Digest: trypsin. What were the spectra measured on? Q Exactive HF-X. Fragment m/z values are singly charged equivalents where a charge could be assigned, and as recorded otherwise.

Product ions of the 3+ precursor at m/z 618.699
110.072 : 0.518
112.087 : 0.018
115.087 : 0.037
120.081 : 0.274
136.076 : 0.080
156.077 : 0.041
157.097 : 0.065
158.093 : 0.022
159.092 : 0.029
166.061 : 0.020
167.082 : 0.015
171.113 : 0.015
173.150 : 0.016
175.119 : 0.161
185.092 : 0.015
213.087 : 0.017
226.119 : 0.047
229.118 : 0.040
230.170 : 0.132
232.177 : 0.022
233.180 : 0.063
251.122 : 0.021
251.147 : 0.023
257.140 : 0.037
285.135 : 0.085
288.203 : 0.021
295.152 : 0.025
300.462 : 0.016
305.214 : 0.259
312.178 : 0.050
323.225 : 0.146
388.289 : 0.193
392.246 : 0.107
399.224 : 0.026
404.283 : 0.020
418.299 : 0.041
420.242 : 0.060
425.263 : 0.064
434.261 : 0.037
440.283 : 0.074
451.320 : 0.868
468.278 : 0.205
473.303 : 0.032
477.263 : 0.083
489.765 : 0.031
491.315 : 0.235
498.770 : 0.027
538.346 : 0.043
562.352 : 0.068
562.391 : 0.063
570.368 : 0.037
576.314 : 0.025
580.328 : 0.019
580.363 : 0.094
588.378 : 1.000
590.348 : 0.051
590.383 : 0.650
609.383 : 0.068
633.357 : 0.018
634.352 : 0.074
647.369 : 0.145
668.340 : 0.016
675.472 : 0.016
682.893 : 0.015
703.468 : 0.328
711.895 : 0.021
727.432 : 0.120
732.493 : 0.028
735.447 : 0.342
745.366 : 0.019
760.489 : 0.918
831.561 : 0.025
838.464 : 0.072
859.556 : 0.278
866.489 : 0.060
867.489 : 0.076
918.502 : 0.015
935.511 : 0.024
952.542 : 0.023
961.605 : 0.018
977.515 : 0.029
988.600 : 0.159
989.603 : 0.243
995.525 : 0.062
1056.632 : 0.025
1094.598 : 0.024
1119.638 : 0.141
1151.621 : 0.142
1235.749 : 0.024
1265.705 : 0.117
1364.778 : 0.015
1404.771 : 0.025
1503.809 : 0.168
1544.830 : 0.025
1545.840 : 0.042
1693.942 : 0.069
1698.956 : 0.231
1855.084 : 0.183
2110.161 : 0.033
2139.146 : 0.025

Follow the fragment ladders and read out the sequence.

Precursor m/z = 618.699, charge = 3+, neutral mass = 1853.075 Da.

The y series is read from the C-terminus and starts from water plus a proton (19.018):
y1 451.320: +432.302 = K(+304.21)
y2 588.378: +137.058 = H
y3 735.447: +147.069 = F
y4 866.489: +131.042 = M
y5 995.525: +129.036 = E
y6 1094.598: +99.073 = V
y7 1151.621: +57.023 = G
From the final y ion to the whole peptide (MH+): 702.46 = a stretch that the mass alone does not identify

With a proton (1.007) as the starting point, the b ladder from the N-terminus reads:
b1 392.246: +391.239 = S with the terminal +304.21
b2 491.315: +99.069 = V
b3 590.383: +99.068 = V
b4 703.468: +113.085 = L/I
b5 760.489: +57.021 = G
b6 859.556: +99.067 = V
b7 988.600: +129.044 = E
b8 1119.638: +131.038 = M
The whole peptide (MH+ - H2O) lies 716.43 above the last b ion, matching a stretch that the mass alone does not identify

matched_peptide = (tmtpro)-SVVIGVEMFHK(tmtpro); calculated_mass = 1853.073 Da. Telling L from I takes more than these masses.

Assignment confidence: 0.99
Matched peaks: 110.072 Imm-H | 120.081 Imm-F | 157.097 int. GV | 171.113 int. IG | 229.118 int. VE | 257.140 int. FH-CO | 285.135 int. FH | 305.214 whole tag | 392.246 b1 | 399.224 int. IGVE | 451.320 y1 | 473.303 b2-H2O | 491.315 b2 | 562.391 a3 | 570.368 y2-H2O | 576.314 y7++ | 588.378 y2 | 590.383 b3 | 675.472 a4 | 703.468 b4 | 732.493 a5 | 735.447 y3 | 760.489 b5 | 831.561 a6 | 859.556 b6 | 866.489 y4 | 977.515 y5-H2O | 988.600 b7 | 995.525 y5 | 1094.598 y6 | 1119.638 b8 | 1151.621 y7